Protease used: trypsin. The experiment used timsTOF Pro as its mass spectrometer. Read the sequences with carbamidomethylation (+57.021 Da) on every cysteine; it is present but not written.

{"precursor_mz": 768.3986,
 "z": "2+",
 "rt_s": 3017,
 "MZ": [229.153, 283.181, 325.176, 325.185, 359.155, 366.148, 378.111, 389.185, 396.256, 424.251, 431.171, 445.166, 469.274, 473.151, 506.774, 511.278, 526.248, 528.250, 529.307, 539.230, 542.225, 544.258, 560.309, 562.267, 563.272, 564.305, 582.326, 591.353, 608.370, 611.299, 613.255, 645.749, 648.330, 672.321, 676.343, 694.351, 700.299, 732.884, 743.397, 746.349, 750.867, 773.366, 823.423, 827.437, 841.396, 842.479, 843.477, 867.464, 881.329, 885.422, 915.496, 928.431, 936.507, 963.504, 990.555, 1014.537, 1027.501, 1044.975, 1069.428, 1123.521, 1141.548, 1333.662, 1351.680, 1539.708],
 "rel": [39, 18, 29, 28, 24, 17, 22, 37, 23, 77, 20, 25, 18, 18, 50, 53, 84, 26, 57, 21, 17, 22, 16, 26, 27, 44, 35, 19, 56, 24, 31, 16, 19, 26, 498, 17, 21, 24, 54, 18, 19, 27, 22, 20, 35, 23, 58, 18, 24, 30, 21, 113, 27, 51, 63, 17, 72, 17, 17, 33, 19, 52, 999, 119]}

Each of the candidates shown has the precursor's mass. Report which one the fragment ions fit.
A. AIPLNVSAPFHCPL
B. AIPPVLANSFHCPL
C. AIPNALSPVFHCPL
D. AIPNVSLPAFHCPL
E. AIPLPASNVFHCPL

(A)
b and y ions with a match: 11 for A, 6 for B, 6 for C, 8 for D and 7 for E.

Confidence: very high
Fragment annotation: 229.153 [y2+], 389.185 [y3+], 526.248 [y4+], 841.396 [y7+], 928.431 [y8+], 1027.501 [y9+], 1141.548 [y10+], 1351.680 [y12+], 676.343 [y12++], 732.884 [y13++], 608.370 [b6+], 1123.521 [y10-H2O+], 562.267 [y10-H2O++], 1333.662 [y12-H2O+], 591.353 [b6-NH3+], 694.351 [b13-NH3++], 325.185 [int PLN], 424.251 [int PLNV], 445.166 [int FHC], 582.326 [int PLNVSA]